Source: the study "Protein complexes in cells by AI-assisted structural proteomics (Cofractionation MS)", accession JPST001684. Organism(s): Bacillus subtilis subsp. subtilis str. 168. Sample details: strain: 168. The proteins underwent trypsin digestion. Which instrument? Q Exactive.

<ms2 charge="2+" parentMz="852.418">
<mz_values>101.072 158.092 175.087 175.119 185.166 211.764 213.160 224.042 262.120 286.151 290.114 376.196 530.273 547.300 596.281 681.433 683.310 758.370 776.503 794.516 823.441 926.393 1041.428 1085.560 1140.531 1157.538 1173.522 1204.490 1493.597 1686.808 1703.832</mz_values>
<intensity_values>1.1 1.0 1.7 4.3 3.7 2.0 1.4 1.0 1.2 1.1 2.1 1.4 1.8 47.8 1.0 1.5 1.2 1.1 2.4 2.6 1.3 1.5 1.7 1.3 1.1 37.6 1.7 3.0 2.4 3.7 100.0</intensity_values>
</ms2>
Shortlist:
1. MNQLRDNGIDPFGAR (tentative)
Observed mass: 1702.821 Da
Assignments: 175.12 y1; 547.30 y5; 758.37 b6; 1157.54 b10; 158.09 y1-NH3; 286.15 y3-NH3; 530.27 y5-NH3; 1140.53 b10-NH3; 1703.83 p; 101.07 imm(Q)